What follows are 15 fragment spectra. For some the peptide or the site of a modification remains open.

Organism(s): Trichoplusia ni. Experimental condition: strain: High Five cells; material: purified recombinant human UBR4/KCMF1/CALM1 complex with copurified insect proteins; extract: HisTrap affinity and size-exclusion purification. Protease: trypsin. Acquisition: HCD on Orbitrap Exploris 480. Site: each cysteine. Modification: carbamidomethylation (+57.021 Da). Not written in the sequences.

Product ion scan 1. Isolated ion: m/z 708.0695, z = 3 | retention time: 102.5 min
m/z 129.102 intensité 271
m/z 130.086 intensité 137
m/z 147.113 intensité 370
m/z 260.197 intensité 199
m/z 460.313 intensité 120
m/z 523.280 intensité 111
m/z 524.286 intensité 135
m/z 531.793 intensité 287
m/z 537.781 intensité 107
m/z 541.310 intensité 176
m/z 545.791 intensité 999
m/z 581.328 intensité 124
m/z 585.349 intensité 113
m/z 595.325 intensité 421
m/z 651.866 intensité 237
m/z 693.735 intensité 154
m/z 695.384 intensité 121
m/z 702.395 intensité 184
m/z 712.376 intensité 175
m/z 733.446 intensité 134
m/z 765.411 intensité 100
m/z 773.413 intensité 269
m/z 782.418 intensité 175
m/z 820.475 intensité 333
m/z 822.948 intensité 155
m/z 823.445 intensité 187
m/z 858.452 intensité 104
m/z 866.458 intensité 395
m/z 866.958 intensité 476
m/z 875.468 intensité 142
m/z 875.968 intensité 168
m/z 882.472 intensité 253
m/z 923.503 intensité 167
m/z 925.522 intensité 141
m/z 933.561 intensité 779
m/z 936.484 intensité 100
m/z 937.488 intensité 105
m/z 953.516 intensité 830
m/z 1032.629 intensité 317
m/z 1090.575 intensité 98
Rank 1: (+43.01)-RLIDNGLGAHVLSSSVSLLK [65%] / something else [35%]
Neutral mass: 2121.187 Da
Labelled peaks: 129.102 [y1-H2O] | 130.086 [y1-NH3] | 147.113 [y1] | 260.197 [y2] | 460.313 [y4] | 524.286 [b4-NH3] | 541.310 [b4] | 545.791 [b10 2+] | 585.349 [y11 2+] | 595.325 [b11 2+] | 651.866 [b12 2+] | 695.384 [b13 2+] | 702.395 [precursor-NH3 3+] | 712.376 [b6] | 733.446 [y7] | 773.413 [b15-H2O 2+] | 782.418 [b15 2+] | 820.475 [y8] | 822.948 [b16-H2O 2+] | 823.445 [b16-H2O 2+ M+1] | 866.458 [b17-H2O 2+] | 866.958 [b17-NH3 2+] | 875.468 [b17 2+] | 875.968 [b17 2+ M+1] | 882.472 [b8] | 923.503 [b18-NH3 2+] | 925.522 [a9] | 933.561 [y9] | 936.484 [b9-NH3] | 937.488 [b9-NH3 M+1] | 953.516 [b9] | 1032.629 [y10] | 1090.575 [b10]

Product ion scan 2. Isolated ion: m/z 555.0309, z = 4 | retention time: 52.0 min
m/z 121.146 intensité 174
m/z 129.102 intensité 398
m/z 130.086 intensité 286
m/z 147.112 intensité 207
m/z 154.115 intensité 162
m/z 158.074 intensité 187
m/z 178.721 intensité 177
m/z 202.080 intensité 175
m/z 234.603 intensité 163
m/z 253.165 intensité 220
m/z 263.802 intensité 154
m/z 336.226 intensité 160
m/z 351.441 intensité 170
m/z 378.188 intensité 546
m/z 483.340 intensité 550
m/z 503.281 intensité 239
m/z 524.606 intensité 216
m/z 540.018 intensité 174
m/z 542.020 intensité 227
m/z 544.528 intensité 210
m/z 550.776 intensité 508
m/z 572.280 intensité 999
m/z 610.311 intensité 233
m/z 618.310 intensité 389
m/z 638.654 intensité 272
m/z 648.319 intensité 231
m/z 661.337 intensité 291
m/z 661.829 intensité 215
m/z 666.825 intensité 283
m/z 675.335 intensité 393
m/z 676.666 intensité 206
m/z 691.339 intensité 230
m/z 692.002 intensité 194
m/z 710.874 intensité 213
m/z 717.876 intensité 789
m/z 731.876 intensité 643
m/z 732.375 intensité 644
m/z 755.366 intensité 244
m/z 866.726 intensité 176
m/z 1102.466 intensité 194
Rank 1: (+43.01)-RYLNAQRESTSLHDLNEK [30%] / something else [70%]
Neutral mass: 2216.094 Da
Labelled peaks: 129.102 [y1-H2O] | 130.086 [y1-NH3] | 147.112 [y1] | 378.188 [y6 2+] | 503.281 [y4] | 550.776 [precursor-NH3 4+] | 572.280 [y10 2+] | 618.310 [y5] | 661.337 [b5] | 666.825 [b11-NH3 2+] | 675.335 [b11 2+] | 731.876 [b12 2+] | 732.375 [b12 2+ M+1] | 755.366 [y6]

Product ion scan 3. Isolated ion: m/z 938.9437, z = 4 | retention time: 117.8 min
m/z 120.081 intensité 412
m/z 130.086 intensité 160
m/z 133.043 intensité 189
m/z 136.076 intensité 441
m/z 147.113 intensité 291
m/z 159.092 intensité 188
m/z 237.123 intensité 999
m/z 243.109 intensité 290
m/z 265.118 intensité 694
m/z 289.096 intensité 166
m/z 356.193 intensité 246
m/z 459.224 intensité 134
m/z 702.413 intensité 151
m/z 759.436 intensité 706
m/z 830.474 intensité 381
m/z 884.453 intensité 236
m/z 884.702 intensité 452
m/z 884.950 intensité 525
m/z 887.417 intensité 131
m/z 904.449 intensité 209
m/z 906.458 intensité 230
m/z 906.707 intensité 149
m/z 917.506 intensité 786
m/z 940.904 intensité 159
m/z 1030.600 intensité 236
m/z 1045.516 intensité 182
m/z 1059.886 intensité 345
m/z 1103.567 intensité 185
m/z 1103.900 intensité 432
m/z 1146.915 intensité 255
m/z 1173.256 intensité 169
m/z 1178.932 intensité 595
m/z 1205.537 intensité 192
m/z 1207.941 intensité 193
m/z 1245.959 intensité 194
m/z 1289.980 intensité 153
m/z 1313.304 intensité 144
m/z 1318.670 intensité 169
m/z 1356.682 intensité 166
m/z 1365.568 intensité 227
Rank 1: QMQRFNVGEDCPVFDGLYEFCQLSAGGSVAAAVK via the M+2 peak [90%]
Elemental formula: C163H248N44O52S3
Species: Trichoplusia ni
Neutral mass: 3751.746 Da (M+2 peak)
Labelled peaks: 120.081 [imm. F] | 130.086 [y1-NH3] | 133.043 [imm. C(cam)] | 136.076 [imm. Y] | 147.113 [y1] | 459.224 [internal-PVFD] | 702.413 [y8] | 759.436 [y9] | 830.474 [y10] | 887.417 [b7-NH3] | 904.449 [b7] | 917.506 [y11] | 940.904 [b16 2+] | 1205.537 [b10] | 1318.670 [y14] | 1365.568 [b11]

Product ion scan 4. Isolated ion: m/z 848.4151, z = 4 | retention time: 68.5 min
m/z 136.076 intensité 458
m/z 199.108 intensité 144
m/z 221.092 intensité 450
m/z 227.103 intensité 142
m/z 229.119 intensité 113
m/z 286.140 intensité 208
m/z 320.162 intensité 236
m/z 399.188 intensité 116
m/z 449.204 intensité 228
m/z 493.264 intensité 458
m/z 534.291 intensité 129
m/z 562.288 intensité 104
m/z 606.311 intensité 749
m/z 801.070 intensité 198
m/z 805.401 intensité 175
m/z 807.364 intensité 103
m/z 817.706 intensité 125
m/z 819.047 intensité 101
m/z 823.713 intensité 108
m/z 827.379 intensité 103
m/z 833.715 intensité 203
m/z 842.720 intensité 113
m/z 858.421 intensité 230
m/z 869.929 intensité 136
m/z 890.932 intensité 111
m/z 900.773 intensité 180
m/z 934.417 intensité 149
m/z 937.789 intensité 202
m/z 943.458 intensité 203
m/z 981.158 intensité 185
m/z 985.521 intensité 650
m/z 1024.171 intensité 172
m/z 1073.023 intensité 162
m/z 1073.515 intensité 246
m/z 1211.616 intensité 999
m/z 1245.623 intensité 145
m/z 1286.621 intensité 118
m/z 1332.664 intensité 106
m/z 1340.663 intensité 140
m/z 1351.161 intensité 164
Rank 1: YGVELQQGDVRPPPDEPTAEPEPAERAQWK via the M+1 peak [90%]
Elemental formula: C149H225N41O50
Species: Trichoplusia ni
Neutral mass: 3389.631 Da (M+1 peak)
Labelled peaks: 136.076 [imm. Y] | 199.108 [internal-PT] | 221.092 [b2] | 227.103 [internal-EP] | 229.119 [internal-VE] | 286.140 [internal-GVE] | 320.162 [b3] | 399.188 [internal-EPTA] | 449.204 [b4] | 493.264 [y8 2+] | 534.291 [a5] | 562.288 [b5] | 606.311 [y10 2+] | 805.401 [y14 2+] | 869.929 [y15 2+] | 890.932 [b16 2+] | 900.773 [y24 3+] | 943.458 [y25 3+] | 981.158 [y26 3+] | 985.521 [y8] | 1024.171 [y27 3+] | 1073.023 [y19 2+] | 1211.616 [y10] | 1245.623 [b11] | 1286.621 [y23 2+] | 1340.663 [y11]

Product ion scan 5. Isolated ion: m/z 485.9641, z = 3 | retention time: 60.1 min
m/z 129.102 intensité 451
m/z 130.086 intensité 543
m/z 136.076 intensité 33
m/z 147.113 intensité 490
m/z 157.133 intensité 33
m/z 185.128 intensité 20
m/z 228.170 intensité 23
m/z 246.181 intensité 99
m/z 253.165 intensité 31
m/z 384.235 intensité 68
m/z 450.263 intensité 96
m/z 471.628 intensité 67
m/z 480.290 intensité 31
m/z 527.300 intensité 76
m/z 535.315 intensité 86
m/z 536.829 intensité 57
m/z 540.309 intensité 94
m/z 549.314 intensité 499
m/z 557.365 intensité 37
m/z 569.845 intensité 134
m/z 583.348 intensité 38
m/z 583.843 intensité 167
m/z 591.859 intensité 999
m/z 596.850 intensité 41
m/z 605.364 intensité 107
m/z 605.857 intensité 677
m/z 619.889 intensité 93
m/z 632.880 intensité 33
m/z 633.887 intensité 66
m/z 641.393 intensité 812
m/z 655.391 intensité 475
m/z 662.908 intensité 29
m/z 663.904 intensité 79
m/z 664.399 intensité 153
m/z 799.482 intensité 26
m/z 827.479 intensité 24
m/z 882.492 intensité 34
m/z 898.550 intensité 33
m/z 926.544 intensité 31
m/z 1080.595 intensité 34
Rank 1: unassigned
Neutral mass: 1454.870 Da

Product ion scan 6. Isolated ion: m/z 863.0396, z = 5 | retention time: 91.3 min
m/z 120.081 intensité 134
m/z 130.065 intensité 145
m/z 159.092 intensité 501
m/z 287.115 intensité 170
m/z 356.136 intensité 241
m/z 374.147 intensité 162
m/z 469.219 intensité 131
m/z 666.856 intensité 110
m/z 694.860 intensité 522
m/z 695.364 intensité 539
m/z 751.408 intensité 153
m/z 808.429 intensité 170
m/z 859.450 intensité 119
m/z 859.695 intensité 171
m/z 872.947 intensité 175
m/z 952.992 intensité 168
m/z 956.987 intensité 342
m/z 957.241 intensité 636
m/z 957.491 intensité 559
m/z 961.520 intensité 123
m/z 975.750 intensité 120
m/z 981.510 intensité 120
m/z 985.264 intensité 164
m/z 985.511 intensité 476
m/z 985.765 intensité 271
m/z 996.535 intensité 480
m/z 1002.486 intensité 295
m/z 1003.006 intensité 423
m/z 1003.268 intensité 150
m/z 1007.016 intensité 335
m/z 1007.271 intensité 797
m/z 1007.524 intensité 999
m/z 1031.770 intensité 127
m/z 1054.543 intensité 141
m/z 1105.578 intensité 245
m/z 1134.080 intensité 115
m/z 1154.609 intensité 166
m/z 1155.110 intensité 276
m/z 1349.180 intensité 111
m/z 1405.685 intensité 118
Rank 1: (+43.01)-GWSITCLRPAPPLRPQSFTVGSDENIGPTHPYAPHQRK [35%] / something else [65%]
Neutral mass: 4310.162 Da
Labelled peaks: 120.081 [imm. F] | 159.092 [imm. W] | 287.115 [b2] | 356.136 [b3-H2O] | 374.147 [b3] | 469.219 [b4-H2O] | 694.860 [y12 2+] | 695.364 [y12 2+ M+1] | 751.408 [y13 2+] | 808.429 [y14 2+] | 872.947 [y15 2+] | 996.535 [y8] | 1002.486 [y18 2+] | 1054.543 [b18 2+] | 1154.609 [b20 2+] | 1155.110 [b20 2+ M+1] | 1405.685 [b25 2+]

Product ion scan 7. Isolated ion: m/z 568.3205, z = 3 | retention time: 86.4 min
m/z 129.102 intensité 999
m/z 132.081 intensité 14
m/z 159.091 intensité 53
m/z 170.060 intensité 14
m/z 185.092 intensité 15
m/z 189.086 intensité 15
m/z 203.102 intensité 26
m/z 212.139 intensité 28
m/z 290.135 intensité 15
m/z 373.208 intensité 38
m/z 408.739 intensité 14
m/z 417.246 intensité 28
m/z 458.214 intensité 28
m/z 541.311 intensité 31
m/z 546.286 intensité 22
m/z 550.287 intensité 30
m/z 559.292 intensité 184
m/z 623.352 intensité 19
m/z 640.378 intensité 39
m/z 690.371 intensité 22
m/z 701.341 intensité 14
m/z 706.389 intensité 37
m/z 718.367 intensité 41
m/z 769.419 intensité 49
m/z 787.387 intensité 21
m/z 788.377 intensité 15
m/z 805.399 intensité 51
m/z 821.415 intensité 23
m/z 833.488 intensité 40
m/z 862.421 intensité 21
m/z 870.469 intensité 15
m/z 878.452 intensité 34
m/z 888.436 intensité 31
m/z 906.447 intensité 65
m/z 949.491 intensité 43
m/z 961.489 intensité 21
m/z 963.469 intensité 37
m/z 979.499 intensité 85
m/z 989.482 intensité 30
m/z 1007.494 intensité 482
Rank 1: (+43.01)-LREVVETPLLHPEK [30%] / something else [70%]
Neutral mass: 1701.940 Da
Labelled peaks: 129.102 [a1] | 373.208 [y3] | 408.739 [y7-NH3 2+] | 417.246 [y7 2+] | 541.311 [b4] | 623.352 [y5] | 640.378 [b5] | 769.419 [b6] | 833.488 [y7] | 870.469 [b7]

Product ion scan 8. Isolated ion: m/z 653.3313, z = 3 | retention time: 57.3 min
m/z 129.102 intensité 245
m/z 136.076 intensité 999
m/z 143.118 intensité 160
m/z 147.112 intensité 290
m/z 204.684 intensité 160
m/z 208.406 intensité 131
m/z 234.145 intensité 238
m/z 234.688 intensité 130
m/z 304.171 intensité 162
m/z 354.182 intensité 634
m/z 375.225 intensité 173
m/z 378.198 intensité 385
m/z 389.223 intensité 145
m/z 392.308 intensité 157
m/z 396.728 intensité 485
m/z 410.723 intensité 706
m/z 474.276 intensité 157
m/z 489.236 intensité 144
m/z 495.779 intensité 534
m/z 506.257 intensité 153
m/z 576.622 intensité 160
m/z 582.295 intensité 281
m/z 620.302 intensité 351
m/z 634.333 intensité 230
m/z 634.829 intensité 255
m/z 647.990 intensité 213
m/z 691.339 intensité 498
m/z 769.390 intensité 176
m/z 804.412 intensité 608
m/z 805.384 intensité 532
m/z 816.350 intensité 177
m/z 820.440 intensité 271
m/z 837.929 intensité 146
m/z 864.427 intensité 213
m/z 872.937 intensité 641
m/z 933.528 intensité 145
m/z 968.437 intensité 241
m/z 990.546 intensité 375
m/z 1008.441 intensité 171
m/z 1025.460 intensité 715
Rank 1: (+43.01)-AVHARELLGYNANQGSSK [75%] / something else [25%]
Neutral mass: 1956.972 Da
Labelled peaks: 129.102 [y1-H2O] | 136.076 [imm. Y] | 147.112 [y1] | 234.145 [y2] | 354.182 [b6 2+] | 378.198 [y4] | 410.723 [b7 2+] | 489.236 [y5-NH3] | 495.779 [b9 2+] | 506.257 [y5] | 582.295 [y16 3+] | 620.302 [y6] | 634.333 [b11 2+] | 634.829 [b11 2+ M+1] | 691.339 [y7] | 804.412 [y15 2+] | 805.384 [y8] | 820.440 [b7] | 864.427 [y16-NH3 2+] | 872.937 [y16 2+] | 933.528 [b8] | 968.437 [y9] | 990.546 [b9] | 1008.441 [y10-NH3] | 1025.460 [y10]

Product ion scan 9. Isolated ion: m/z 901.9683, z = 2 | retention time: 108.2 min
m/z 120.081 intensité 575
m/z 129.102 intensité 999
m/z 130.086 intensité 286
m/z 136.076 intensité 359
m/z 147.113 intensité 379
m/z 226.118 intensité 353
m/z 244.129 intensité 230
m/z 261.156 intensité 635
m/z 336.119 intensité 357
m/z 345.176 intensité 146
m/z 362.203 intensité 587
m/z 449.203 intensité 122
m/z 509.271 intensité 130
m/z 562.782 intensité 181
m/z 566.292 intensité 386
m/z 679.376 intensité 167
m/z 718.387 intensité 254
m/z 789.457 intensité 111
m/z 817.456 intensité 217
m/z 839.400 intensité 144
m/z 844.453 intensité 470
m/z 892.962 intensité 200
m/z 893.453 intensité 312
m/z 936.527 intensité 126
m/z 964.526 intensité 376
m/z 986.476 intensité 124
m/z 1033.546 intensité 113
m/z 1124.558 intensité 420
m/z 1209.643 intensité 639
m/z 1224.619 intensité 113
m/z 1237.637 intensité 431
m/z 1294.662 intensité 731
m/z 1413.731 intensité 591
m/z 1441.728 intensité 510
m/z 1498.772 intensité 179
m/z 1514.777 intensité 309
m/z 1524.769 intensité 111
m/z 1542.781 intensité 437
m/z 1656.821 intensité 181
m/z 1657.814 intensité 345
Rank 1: DGYLLRVFCIGFTNK [99%]
Elemental formula: C83H127N21O22S
Precursor mass error: +2.0 ppm
Species: Trichoplusia ni
Neutral mass: 1801.922 Da
Labelled peaks: 120.081 [imm. F] | 129.102 [y1-H2O] | 130.086 [y1-NH3] | 136.076 [imm. Y] | 147.113 [y1] | 244.129 [y2-NH3] | 261.156 [y2] | 336.119 [b3] | 345.176 [y3-NH3] | 362.203 [y3] | 449.203 [b4] | 509.271 [y4] | 562.782 [b9 2+] | 566.292 [y5] | 679.376 [y6] | 718.387 [b6] | 789.457 [a7] | 817.456 [b7] | 839.400 [y7] | 844.453 [y14 2+] | 892.962 [precursor-H2O 2+] | 893.453 [precursor-NH3 2+] | 936.527 [a8] | 964.526 [b8] | 986.476 [y8] | 1124.558 [b9] | 1209.643 [a10] | 1224.619 [y10-NH3] | 1237.637 [b10] | 1294.662 [b11] | 1413.731 [a12] | 1441.728 [b12] | 1514.777 [a13] | 1524.769 [b13-H2O] | 1542.781 [b13] | 1656.821 [b14] | 1657.814 [b14 M+1]

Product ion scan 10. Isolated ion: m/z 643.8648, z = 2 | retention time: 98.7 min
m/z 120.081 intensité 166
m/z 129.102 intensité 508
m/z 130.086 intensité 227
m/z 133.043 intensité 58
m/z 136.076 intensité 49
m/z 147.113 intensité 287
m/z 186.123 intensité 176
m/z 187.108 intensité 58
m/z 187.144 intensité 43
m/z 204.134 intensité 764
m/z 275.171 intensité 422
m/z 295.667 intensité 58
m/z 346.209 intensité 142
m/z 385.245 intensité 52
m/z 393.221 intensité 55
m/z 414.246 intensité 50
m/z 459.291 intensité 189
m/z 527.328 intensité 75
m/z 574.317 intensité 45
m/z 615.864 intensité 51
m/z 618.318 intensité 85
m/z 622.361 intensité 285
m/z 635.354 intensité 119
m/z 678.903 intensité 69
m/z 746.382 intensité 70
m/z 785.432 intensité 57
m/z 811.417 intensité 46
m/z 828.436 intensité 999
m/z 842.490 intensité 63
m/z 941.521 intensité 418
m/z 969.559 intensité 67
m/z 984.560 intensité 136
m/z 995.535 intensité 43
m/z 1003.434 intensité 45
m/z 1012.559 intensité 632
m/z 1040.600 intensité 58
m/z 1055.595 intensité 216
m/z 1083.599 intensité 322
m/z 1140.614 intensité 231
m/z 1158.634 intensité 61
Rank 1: (+43.01)-TLRLWDLAAGK [90%]
Elemental formula: C58H95N17O16
Precursor mass error: +0.6 ppm
Neutral mass: 1285.715 Da
Labelled peaks: 129.102 [y1-H2O] | 130.086 [y1-NH3] | 147.113 [y1] | 186.123 [y2-H2O] | 187.108 [y2-NH3] | 204.134 [y2] | 275.171 [y3] | 346.209 [y4] | 414.246 [b3] | 459.291 [y5] | 527.328 [b4] | 574.317 [y6] | 635.354 [precursor-NH3 2+] | 811.417 [b6-NH3] | 828.436 [b6] | 941.521 [b7] | 984.560 [a8] | 995.535 [b8-NH3] | 1012.559 [b8] | 1055.595 [a9] | 1083.599 [b9] | 1140.614 [b10]

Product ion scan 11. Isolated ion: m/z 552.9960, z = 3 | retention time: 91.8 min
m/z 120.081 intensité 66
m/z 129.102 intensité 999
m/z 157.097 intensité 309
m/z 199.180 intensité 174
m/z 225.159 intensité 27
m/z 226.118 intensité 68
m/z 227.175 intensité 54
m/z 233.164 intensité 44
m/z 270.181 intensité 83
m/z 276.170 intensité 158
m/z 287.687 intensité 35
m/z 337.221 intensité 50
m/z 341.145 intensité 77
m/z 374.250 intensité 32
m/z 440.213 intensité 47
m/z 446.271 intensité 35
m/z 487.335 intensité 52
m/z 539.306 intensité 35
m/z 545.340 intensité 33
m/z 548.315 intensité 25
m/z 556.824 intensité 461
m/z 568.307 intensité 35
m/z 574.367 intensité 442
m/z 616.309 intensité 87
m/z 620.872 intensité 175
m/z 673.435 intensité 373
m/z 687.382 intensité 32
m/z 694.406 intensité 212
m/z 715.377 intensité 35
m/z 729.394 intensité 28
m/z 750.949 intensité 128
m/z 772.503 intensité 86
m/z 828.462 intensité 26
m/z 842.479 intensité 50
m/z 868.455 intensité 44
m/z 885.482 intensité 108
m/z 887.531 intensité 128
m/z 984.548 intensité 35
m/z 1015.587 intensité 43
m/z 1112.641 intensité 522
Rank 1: (+43.01)-LIFKPQDVVSIRAK [90%]
Elemental formula: C76H129N21O20
Precursor mass error: -3.7 ppm
Neutral mass: 1655.966 Da
Labelled peaks: 120.081 [imm. F] | 129.102 [a1] | 157.097 [b1] | 226.118 [internal-PQ] | 270.181 [b2] | 276.170 [internal-FK] | 287.687 [y5 2+] | 337.221 [y6 2+] | 341.145 [internal-PQD] | 374.250 [y3] | 440.213 [internal-PQDV] | 487.335 [y4] | 545.340 [b4] | 548.315 [y10-NH3 2+] | 556.824 [y10 2+] | 574.367 [y5] | 620.872 [y11 2+] | 673.435 [y6] | 694.406 [y12 2+] | 750.949 [y13 2+] | 772.503 [y7] | 868.455 [b7-NH3] | 885.482 [b7] | 887.531 [y8] | 984.548 [b8] | 1015.587 [y9] | 1112.641 [y10]

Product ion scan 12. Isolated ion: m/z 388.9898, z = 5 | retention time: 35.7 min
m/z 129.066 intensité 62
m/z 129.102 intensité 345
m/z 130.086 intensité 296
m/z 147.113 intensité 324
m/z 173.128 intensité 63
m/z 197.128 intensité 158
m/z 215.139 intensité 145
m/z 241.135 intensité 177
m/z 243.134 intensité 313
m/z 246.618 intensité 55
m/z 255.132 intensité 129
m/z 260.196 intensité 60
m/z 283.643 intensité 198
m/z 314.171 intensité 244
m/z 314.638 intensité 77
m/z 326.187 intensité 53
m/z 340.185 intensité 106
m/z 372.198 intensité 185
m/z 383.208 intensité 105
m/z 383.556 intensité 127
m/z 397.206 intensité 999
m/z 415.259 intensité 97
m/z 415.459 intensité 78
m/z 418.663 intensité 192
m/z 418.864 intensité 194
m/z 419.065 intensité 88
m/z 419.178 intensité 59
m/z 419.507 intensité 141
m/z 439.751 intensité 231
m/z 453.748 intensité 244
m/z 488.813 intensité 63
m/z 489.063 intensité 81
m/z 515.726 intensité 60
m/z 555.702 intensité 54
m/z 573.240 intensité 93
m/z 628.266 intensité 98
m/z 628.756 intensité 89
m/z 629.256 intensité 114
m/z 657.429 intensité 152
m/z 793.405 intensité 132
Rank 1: LEALQIQN(+0.98)GHAHHDNDK [60%] / something else [40%]
Neutral mass: 1939.913 Da
Labelled peaks: 129.102 [y1-H2O] | 130.086 [y1-NH3] | 147.113 [y1] | 215.139 [a2] | 243.134 [b2] | 314.171 [b3] | 314.638 [y5 2+] | 515.726 [y9 2+] | 573.240 [y10 2+] | 628.266 [y5] | 628.756 [y11-NH3 2+] | 629.256 [y11-NH3 2+ M+1]

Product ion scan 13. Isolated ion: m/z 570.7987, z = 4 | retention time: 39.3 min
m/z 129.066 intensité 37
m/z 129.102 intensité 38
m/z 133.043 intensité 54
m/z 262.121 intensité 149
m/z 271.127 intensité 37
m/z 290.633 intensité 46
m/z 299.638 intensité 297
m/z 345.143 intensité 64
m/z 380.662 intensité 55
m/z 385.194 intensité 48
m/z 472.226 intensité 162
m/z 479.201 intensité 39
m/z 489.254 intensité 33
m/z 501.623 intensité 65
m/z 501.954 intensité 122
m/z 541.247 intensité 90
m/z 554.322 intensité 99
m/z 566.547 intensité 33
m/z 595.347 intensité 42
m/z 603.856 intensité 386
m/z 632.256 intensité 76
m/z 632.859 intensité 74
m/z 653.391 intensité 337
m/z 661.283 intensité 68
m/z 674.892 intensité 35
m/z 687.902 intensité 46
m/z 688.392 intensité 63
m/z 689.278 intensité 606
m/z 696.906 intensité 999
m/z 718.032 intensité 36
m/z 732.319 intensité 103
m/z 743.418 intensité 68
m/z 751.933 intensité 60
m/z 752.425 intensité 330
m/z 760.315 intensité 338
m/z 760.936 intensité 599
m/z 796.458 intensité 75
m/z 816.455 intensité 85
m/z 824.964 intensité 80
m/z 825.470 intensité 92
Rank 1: (+43.01)-GRAGSCGAQSVVANARPRPTPK [40%] / something else [60%]
Neutral mass: 2279.166 Da
Labelled peaks: 129.066 [internal-AG] | 129.102 [y1-H2O] | 133.043 [imm. C(cam)] | 345.143 [b7 2+] | 380.662 [b8 2+] | 385.194 [b4] | 472.226 [b5] | 479.201 [b10-H2O 2+] | 554.322 [y10 2+] | 566.547 [precursor-NH3 4+] | 595.347 [y11-NH3 2+] | 603.856 [y11 2+] | 632.256 [b6] | 653.391 [y12 2+] | 661.283 [a7] | 687.902 [y13-H2O 2+] | 688.392 [y13-NH3 2+] | 689.278 [b7] | 696.906 [y13 2+] | 732.319 [a8] | 751.933 [y14-H2O 2+] | 752.425 [y14-NH3 2+] | 760.315 [b8] | 760.936 [y14 2+] | 796.458 [y15 2+] | 816.455 [y16-NH3 2+] | 824.964 [y16 2+] | 825.470 [y16 2+ M+1]

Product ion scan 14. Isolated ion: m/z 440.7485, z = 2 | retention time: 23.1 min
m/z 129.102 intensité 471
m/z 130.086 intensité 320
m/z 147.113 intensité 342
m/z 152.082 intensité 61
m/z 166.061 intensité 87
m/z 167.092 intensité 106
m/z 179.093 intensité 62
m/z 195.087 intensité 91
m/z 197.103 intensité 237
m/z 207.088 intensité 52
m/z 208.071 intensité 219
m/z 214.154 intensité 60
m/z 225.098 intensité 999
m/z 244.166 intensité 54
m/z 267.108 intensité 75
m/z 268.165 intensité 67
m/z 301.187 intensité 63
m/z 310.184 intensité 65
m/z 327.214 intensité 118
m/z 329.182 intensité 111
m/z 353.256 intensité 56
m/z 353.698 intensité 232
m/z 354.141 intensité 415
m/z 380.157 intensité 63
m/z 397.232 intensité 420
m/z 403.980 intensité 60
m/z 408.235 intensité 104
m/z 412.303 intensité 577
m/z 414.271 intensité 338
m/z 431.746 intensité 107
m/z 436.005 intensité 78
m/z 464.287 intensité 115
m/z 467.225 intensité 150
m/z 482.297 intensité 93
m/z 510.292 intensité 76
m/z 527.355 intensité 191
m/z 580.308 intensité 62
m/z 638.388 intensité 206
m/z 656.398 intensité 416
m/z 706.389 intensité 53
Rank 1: SHEILT(-18.01)AK [90%]
Elemental formula: C39H65N11O12
Precursor mass error: +1.2 ppm
Species: Trichoplusia ni
Neutral mass: 879.482 Da
Labelled peaks: 129.102 [y1-H2O] | 130.086 [y1-NH3] | 147.113 [y1] | 197.103 [a2] | 207.088 [b2-H2O] | 225.098 [b2] | 267.108 [internal-HE] | 268.165 [internal-LT(-18.01)A] | 301.187 [y3] | 354.141 [b3] | 397.232 [y7 2+] | 414.271 [y4] | 431.746 [precursor-H2O 2+] | 467.225 [b4] | 527.355 [y5] | 580.308 [b5] | 638.388 [y6-H2O] | 656.398 [y6]

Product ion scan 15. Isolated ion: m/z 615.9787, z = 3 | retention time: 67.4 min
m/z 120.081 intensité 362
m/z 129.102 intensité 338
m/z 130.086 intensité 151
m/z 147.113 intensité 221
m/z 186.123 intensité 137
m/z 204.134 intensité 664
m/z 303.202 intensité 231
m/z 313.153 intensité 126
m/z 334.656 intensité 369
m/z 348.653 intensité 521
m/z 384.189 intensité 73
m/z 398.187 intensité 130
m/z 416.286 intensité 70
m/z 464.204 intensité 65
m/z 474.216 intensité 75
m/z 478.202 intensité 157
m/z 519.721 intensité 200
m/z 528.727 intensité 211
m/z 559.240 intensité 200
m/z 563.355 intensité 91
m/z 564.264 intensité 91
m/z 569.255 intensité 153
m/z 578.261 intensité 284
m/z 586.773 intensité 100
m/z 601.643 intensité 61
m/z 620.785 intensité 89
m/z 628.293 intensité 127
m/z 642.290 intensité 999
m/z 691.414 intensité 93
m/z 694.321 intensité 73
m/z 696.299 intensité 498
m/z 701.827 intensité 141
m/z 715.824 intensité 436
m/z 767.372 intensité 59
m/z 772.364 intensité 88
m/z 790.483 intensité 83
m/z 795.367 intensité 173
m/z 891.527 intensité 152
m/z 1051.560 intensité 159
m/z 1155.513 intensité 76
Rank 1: (+43.01)-ACRAGHVCTVQFLVGK [80%] / something else [20%]
Neutral mass: 1844.914 Da
Labelled peaks: 120.081 [imm. F] | 129.102 [y1-H2O] | 130.086 [y1-NH3] | 147.113 [y1] | 186.123 [y2-H2O] | 204.134 [y2] | 303.202 [y3] | 348.653 [b6 2+] | 398.187 [b7 2+] | 416.286 [y4] | 478.202 [b8 2+] | 519.721 [b9-H2O 2+] | 528.727 [b9 2+] | 559.240 [b5] | 563.355 [y5] | 569.255 [b10-H2O 2+] | 578.261 [b10 2+] | 642.290 [b11 2+] | 691.414 [y6] | 696.299 [b6] | 715.824 [b12 2+] | 767.372 [a7] | 772.364 [b13 2+] | 790.483 [y7] | 795.367 [b7] | 891.527 [y8] | 1051.560 [y9] | 1155.513 [b10]